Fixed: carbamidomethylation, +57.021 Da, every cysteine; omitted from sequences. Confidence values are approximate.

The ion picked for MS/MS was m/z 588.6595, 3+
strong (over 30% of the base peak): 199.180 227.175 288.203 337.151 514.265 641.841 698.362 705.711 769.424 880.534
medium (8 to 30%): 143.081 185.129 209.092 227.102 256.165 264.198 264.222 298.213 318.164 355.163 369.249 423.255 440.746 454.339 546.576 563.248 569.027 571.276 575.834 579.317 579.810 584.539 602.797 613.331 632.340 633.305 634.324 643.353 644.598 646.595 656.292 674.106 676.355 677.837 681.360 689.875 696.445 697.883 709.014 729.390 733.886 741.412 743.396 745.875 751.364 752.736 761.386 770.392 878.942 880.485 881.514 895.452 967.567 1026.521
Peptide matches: no confident match

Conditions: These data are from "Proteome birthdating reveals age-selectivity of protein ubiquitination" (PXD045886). organism=Homo sapiens. Cell lysis in urea, trypsin or Lys-C digestion (S-Trap), optional Ke-GG antibody enrichment of ubiquitin remnant peptides or high-pH StageTip fractionation; nanoLC C18 120 min gradient on Orbitrap Fusion Lumos, DDA with 500K MS1 for NeuCode quantification. Sample conditions: treatment: vehicle (DMSO). Digested with trypsin. The instrument was Orbitrap Fusion Lumos, and the fragmentation method was HCD.